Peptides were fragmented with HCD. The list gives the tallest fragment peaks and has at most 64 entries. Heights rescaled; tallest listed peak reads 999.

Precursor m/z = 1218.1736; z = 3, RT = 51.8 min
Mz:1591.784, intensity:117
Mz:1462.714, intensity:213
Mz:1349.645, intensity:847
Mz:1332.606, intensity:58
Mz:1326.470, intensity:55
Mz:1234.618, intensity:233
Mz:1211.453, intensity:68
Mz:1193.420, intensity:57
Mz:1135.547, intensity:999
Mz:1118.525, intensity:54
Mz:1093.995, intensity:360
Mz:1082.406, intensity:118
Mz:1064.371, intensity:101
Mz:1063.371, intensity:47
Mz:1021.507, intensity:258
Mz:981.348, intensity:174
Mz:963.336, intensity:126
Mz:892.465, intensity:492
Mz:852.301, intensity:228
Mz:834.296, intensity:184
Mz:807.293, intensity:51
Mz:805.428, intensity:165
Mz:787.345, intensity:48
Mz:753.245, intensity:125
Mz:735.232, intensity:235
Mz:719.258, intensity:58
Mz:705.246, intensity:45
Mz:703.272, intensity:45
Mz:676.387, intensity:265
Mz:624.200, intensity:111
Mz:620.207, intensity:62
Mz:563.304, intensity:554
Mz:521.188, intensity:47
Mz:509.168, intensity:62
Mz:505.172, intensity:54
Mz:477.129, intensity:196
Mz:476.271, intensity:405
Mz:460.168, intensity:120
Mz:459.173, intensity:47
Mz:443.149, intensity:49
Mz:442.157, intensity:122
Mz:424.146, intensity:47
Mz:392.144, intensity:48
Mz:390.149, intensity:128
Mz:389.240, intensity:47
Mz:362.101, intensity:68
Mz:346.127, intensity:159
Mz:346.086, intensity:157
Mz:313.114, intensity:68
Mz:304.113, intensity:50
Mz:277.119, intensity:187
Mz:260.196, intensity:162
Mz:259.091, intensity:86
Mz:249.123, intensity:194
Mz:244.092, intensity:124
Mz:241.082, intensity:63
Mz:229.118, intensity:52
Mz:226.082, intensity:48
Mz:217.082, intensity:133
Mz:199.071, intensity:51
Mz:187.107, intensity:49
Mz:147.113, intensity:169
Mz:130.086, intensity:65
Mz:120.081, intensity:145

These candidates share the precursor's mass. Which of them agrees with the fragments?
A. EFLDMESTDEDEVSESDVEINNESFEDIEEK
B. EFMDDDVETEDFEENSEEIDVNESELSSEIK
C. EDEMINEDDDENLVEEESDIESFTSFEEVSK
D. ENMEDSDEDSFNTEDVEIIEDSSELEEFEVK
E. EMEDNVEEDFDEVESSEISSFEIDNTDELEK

It's B: EFMDDDVETEDFEENSEEIDVNESELSSEIK. Looking at matched b and y ions, we get 2 for A, 21 for B, 1 for C, 2 for D and 2 for E.

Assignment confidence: confident, 99%
Interpreted peaks:
y1 147.113
y2 260.196
y3 389.240
y4 476.271
y5 563.304
y6 676.387
y7 805.428
y8 892.465
y9 1021.507
y10 1135.547
y11 1234.618
y12 1349.645
y13 1462.714
y14 1591.784
b2 277.119
b6 753.245
b7 852.301
b8 981.348
b9 1082.406
b10 1211.453
b11 1326.470
y1-17 130.086
y10-17 1118.525
y12-17 1332.606
b3-18 390.149
b4-18 505.172
b5-18 620.207
b6-18 735.232
b7-18 834.296
b8-18 963.336
b10-18 1193.420
a2 249.123
internal-SE-18 199.071
internal-SE 217.082
internal-EN-18 226.082
internal-VE 229.118
internal-EE-18 241.082
internal-EN 244.092
internal-EE 259.091
internal-SSE 304.113
internal-DDD 346.086
internal-TED 346.127
internal-MDD 362.101
internal-EDF 392.144
internal-DDVE 459.173
internal-EENS 460.168
internal-MDDD 477.129
internal-FMDD 509.168
internal-EDFE 521.188
F immonium 120.081